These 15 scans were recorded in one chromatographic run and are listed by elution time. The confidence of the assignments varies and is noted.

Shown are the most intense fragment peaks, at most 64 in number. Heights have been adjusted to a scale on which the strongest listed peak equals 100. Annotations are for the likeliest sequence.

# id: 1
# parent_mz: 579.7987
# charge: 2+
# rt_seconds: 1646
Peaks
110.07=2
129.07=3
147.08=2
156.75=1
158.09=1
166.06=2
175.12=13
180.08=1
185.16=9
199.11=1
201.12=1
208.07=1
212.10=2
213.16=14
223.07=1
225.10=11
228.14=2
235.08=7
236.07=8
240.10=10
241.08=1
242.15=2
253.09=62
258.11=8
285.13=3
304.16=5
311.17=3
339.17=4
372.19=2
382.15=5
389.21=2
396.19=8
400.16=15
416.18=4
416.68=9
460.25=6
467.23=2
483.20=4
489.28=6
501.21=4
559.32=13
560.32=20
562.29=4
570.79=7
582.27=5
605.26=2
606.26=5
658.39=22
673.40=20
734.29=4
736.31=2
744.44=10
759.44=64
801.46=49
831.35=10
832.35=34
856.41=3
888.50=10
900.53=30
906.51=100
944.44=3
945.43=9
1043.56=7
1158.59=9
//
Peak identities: 175.12 = y1 +R, 389.21 = y3 +VD, 460.25 = y4 +A, 559.32 = y5 +V, 658.39 = y6 +V, 759.44 = y7 +T, 906.51 = y8 +F, 1043.56 = y9 +H, 253.09 = b2 +DH, 400.16 = b3 +F, 501.21 = b4 +T, 158.09 = y1-NH3, 372.19 = y3-NH3, 888.50 = y8-H2O, 235.08 = b2-H2O, 382.15 = b3-H2O, 483.20 = b4-H2O, 582.27 = b5-H2O, 225.10 = a2, 570.79 = prec-H2O++, 1158.59 = prec, 201.12 = int TV, 285.13 = int HF, 110.07 = H immonium
Interpretation: DHFTVVAVDR, 99%
Further peaks fit a co-eluting peptide: EQVGALASNIR (2+), giving 258.11 = b2, 489.28 = y4, 560.32 = y5, 673.40 = y6, 744.44 = y7, 801.46 = y8, 900.53 = y9

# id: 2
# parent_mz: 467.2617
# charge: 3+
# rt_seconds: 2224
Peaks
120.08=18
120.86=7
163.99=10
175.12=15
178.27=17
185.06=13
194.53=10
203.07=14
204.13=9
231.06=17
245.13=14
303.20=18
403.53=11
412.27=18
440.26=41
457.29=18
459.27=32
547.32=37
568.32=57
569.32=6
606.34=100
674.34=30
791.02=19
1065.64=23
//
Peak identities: 204.13 = y2 +GK, 303.20 = y3 +V, 547.32 = y5 +PF, 440.26 = b4, 568.32 = b5 +Q, 120.08 = F immonium
Interpretation: RPSVQIGDPFVGK, 90%

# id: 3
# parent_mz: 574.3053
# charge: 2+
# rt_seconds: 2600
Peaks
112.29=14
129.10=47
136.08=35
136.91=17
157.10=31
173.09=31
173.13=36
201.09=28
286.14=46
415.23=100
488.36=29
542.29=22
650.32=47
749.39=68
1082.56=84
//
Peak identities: 650.32 = y6, 749.39 = y7 +V, 157.10 = b2 +GV, 286.14 = b3 +E, 129.10 = a2
Interpretation: GVEIVTEAMAK, 90%

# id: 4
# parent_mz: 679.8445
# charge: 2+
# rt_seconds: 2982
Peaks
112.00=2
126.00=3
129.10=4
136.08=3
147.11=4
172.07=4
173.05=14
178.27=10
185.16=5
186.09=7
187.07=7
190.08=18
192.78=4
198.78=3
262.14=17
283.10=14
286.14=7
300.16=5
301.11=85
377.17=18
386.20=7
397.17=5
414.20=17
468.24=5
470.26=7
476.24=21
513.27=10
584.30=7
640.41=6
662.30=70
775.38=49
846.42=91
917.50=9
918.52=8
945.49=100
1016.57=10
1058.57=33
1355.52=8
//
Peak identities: 147.11 = y1 +K, 262.14 = y2 +D, 377.17 = y3 +D, 476.24 = y4 +V, 662.30 = y6 +GE, 775.38 = y7 +I, 846.42 = y8 +A, 945.49 = y9 +V, 1058.57 = y10 +I, 173.05 = b2 +DG, 301.11 = b3 +Q, 414.20 = b4 +I, 513.27 = b5 +V, 584.30 = b6 +A, 129.10 = y1-H2O, 283.10 = b3-H2O, 386.20 = a4, 186.09 = int GQ, 187.07 = int GE, 286.14 = int GEV, 300.16 = int IGE
Interpretation: DGQIVAIGEVDDK, 99%

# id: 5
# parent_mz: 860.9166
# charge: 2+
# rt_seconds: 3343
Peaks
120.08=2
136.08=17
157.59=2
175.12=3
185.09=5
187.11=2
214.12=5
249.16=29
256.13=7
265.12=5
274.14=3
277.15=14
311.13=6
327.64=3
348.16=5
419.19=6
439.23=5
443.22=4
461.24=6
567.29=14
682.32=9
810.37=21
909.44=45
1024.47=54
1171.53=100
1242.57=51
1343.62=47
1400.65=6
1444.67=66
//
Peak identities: 175.12 = y1 +R, 439.23 = y3 +TY, 567.29 = y4 +Q, 682.32 = y5 +D, 810.37 = y6 +Q, 909.44 = y7 +V, 1024.47 = y8 +D, 1171.53 = y9 +F, 1242.57 = y10 +A, 1343.62 = y11 +T, 1444.67 = y12 +T, 277.15 = b2 +IY, 461.24 = b4-H2O, 249.16 = a2, 256.13 = int TTA-H2O, 265.12 = int YT, 274.14 = int TTA, 120.08 = F immonium, 136.08 = Y immonium
Interpretation: IYTTAFDVQDQTYR, 99%

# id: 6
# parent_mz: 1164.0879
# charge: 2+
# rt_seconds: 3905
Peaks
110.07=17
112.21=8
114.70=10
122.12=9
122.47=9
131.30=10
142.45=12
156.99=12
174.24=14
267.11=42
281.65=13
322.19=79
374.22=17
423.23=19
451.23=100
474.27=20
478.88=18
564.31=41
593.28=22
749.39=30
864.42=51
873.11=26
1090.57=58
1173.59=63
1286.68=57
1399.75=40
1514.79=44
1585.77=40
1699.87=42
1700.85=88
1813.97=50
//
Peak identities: 474.27 = y4, 322.19 = b3 +LAH, 451.23 = b4 +E, 564.31 = b5 +I, 749.39 = b7 +NA, 864.42 = b8 +D, 1173.59 = y12-CH4SO, 1286.68 = y13-CH4SO, 1399.75 = y14-CH4SO, 1699.87 = y17-CH4SO, 423.23 = a4, 110.07 = H immonium
Interpretation: LAHEINADLIM(ox)SGTSGLNAVER, 90%

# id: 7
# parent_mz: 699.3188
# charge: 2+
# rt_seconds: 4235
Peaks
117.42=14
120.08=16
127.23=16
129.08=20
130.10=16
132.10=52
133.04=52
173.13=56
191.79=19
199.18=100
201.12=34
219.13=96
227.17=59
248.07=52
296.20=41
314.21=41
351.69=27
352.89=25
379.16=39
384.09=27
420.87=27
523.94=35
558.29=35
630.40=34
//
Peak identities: 132.10 = y1 +I, 219.13 = y2 +S, 379.16 = y3 +C(cam), 227.17 = b2 +LL, 314.21 = b3 +S, 201.12 = y2-H2O, 296.20 = b3-H2O, 199.18 = a2, 248.07 = int SC(cam), 133.04 = C(cam) immonium
Interpretation: LLSVEEC(cam)TSC(cam)SI, 90%

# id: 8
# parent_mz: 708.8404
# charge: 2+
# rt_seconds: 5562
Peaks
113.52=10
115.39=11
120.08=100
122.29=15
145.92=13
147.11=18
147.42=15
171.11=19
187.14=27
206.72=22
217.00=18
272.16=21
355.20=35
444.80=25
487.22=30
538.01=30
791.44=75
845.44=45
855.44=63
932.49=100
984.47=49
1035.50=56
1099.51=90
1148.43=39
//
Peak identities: 147.11 = y1 +K, 855.44 = y7, 984.47 = y8 +E, 1099.51 = y9 +D, 171.11 = b2 +LG, 791.44 = y7-CH4SO, 1035.50 = y9-CH4SO, 120.08 = F immonium
Interpretation: LGFDEGM(ox)YDLIK, 90%

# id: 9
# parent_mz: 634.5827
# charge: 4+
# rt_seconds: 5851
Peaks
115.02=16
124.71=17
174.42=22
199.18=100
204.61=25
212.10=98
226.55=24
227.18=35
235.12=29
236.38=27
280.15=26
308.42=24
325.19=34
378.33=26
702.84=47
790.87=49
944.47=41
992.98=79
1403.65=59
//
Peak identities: 790.87 = y13++, 944.47 = y16++ +HVA, 992.98 = y17++ +P, 227.18 = b2 +LL, 199.18 = a2, 325.19 = int LPN
Interpretation: LLPNIPHVAIFDTAFHQTM(ox)PEK, 60%

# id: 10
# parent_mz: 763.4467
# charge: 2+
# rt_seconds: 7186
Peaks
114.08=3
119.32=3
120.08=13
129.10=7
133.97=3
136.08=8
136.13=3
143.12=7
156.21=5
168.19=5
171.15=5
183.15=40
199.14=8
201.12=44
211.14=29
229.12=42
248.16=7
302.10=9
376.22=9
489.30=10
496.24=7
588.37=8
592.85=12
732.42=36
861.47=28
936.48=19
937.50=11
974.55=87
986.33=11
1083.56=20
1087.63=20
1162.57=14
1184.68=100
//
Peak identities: 248.16 = y2 +TK, 376.22 = y3 +Q, 489.30 = y4 +I, 588.37 = y5 +V, 732.42 = y7 +GS, 861.47 = y8 +E, 974.55 = y9 +L, 1087.63 = y10 +I, 1184.68 = y11 +P, 592.85 = y11++, 229.12 = b2 +DI, 129.10 = y1-H2O, 201.12 = a2, 183.15 = int LP-CO, 211.14 = int LP
Interpretation: DILPILEGSVIQTK, 99%

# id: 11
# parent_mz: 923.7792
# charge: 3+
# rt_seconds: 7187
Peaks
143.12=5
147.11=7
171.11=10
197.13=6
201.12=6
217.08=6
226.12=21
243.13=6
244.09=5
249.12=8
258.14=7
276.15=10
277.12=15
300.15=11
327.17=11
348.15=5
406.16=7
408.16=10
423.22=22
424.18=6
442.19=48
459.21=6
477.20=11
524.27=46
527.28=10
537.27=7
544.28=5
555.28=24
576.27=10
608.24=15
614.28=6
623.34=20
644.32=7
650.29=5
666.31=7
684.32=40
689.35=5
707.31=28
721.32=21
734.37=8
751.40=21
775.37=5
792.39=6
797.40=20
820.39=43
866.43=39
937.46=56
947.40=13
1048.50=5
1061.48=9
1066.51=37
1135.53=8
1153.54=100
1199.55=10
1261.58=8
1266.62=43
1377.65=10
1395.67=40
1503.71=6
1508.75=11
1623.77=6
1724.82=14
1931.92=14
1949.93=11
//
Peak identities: 147.11 = y1 +K, 276.15 = y2 +E, 423.22 = y3 +F, 524.27 = y4 +T, 623.34 = y5 +V, 751.40 = y6 +Q, 866.43 = y7 +D, 937.46 = y8 +A, 1066.51 = y9 +E, 1153.54 = y10 +S, 1266.62 = y11 +L, 1395.67 = y12 +E, 1508.75 = y13 +I, 1623.77 = y14 +D, 1724.82 = y15 +T, 1949.93 = y17 +PQ, 171.11 = b2 +VA, 300.15 = b3 +E, 576.27 = b5 +FE, 707.31 = b6 +M, 820.39 = b7 +L, 1261.58 = b11, 1503.71 = b13 +IE, 258.14 = y2-H2O, 734.37 = y6-NH3, 1048.50 = y9-H2O, 1135.53 = y10-H2O, 1377.65 = y12-H2O, 1931.92 = y17-H2O, 143.12 = a2, 792.39 = a7, 201.12 = int LS, 217.08 = int TD, 226.12 = int PQ, 243.13 = int IE, 244.09 = int DQ, 249.12 = int TF, 277.12 = int EF, 327.17 = int PQT, 348.15 = int AEF, 406.16 = int EFE, 408.16 = int FEM, 442.19 = int PQTD, 459.21 = int TDIE, 477.20 = int AEFE, 555.28 = int PQTDI, 684.32 = int PQTDIE
Interpretation: VAEFEMLPQTDIELSEADQVTFEK, 99%

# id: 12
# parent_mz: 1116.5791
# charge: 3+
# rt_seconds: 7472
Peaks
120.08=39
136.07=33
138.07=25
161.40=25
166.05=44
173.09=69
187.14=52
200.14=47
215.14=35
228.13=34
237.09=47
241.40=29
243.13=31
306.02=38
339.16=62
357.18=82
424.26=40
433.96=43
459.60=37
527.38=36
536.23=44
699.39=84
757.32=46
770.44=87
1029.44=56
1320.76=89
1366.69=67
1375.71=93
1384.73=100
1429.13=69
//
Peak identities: 770.44 = y8, 1384.73 = y14, 243.13 = b2 +EL, 357.18 = b3 +N, 1366.69 = y28-NH3++, 339.16 = b3-H2O, 215.14 = a2, 228.13 = int VGA, 424.26 = int PVGAV, 120.08 = F immonium
Interpretation: ELNIEPLAVLDGFGSHGVDPSIM(ox)GIAPVGAVEK, 60%

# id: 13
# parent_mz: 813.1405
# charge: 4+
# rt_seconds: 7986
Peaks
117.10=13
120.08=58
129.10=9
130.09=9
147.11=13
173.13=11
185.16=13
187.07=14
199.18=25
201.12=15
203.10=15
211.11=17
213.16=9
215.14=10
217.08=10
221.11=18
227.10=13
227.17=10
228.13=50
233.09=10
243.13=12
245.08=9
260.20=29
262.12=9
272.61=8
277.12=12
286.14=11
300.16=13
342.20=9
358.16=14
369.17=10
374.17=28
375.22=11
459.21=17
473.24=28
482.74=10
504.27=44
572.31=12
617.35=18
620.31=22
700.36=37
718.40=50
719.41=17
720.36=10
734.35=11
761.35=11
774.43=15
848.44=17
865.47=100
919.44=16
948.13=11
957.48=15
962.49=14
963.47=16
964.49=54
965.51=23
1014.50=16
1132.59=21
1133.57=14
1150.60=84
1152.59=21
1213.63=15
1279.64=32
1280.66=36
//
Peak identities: 147.11 = y1 +K, 260.20 = y2 +I, 375.22 = y3 +D, 504.27 = y4 +E, 617.35 = y5 +I, 718.40 = y6 +T, 865.47 = y7 +F, 1150.60 = y10 +GEV, 1279.64 = y11 +E, 228.13 = b2 +VQ, 700.36 = b6, 129.10 = y1-H2O, 130.09 = y1-NH3, 848.44 = y7-NH3, 1132.59 = y10-H2O, 1133.57 = y10-NH3, 211.11 = b2-NH3, 173.13 = int SL-CO, 187.07 = int EG, 201.12 = int SL, 203.10 = int TT, 215.14 = int TI, 217.08 = int TD, 227.10 = int PE, 243.13 = int LE, 245.08 = int DE, 262.12 = int FN, 277.12 = int EF, 286.14 = int GEV, 300.16 = int LEG, 358.16 = int IED, 374.17 = int PEF, 473.24 = int PEFV, 620.31 = int PEFVF, 734.35 = int PEFVFN, 120.08 = F immonium
Interpretation: VQPEFVFNTTDESFESLEGEVFTIEDIK, 90%

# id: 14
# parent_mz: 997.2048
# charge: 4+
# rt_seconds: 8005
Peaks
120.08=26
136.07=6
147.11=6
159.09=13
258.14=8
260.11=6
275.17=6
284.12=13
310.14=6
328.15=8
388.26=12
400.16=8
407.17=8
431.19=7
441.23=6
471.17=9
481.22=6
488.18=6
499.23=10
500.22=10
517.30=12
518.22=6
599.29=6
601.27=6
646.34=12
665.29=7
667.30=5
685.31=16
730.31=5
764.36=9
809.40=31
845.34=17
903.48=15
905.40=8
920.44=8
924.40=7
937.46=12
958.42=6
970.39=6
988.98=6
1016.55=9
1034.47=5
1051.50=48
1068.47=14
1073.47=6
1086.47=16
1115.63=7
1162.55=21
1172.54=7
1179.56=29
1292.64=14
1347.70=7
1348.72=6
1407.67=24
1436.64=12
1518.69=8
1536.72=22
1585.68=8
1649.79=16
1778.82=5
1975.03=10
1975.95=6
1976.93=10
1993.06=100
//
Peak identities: 147.11 = y1 +K, 275.17 = y2 +Q, 388.26 = y3 +L, 517.30 = y4 +E, 646.34 = y5 +E, 809.40 = y6 +Y, 937.46 = y7 +Q, 1051.50 = y8 +N, 1179.56 = y9 +Q, 1292.64 = y10 +L, 1407.67 = y11 +D, 1536.72 = y12 +E, 1649.79 = y13 +L, 1976.93 = y16 +PTE, 988.98 = y16++, 1086.47 = b9, 258.14 = y2-NH3, 920.44 = y7-NH3, 1034.47 = y8-NH3, 1162.55 = y9-NH3, 1518.69 = y12-H2O, 400.16 = b4-H2O, 499.23 = b5-H2O, 905.40 = b8-H2O, 1068.47 = b9-H2O, 1585.68 = b14-H2O, 260.11 = int VC(cam), 284.12 = int PAD, 310.14 = int PTE-H2O, 328.15 = int PTE, 407.17 = int VC(cam)F, 431.19 = int PADF, 471.17 = int C(cam)FY, 488.18 = int C(cam)PTE, 518.22 = int PADFS, 665.29 = int PADFSF, 685.31 = int PTELED, 120.08 = F immonium, 136.07 = Y immonium, 159.09 = W immonium
Interpretation: GSWSVVC(cam)FYPADFSFVC(cam)PTELEDLQNQYEELQK, 99%

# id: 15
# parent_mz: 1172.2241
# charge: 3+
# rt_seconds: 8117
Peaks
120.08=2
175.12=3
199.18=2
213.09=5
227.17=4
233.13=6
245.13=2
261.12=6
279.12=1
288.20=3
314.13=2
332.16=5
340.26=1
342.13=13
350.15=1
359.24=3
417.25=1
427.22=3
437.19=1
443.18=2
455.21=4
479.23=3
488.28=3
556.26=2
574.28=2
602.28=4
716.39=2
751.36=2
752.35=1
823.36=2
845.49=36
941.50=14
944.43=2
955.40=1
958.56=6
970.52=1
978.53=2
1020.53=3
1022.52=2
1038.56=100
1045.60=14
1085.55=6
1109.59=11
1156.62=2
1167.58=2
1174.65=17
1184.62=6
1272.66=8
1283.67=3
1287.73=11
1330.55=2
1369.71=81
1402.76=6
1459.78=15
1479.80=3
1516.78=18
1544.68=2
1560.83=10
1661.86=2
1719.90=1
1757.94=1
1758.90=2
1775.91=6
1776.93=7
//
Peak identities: 175.12 = y1 +R, 288.20 = y2 +L, 417.25 = y3 +E, 716.39 = y6 +GIE, 941.50 = y8 +PQ, 1038.56 = y9 +P, 1109.59 = y10 +A, 1272.66 = y11 +Y, 1369.71 = y12 +P, 1516.78 = y13 +F, 1758.90 = y15 +EI, 279.12 = b2 +MF, 350.15 = b3 +A, 823.36 = b8, 1330.55 = b12, 1544.68 = b14 +LT, 213.09 = int PD, 233.13 = int PY-CO, 245.13 = int FP, 261.12 = int PY, 314.13 = int TPD, 332.16 = int PYA, 342.13 = int PDE, 427.22 = int DLTP, 443.18 = int TPDE, 455.21 = int PDEI, 479.23 = int FPYA, 602.28 = int PDEIF, 120.08 = F immonium
Interpretation: MFASSLDAMFNDLTPDEIFPYAPPQGIEELR, 99%

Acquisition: This sample is of Staphylococcus aureus origin. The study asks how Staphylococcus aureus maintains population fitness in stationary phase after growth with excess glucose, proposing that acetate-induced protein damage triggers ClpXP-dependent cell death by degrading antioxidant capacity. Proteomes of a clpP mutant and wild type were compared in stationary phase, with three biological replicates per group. Cleavage enzyme: trypsin. Spectra from Orbitrap Fusion Lumos.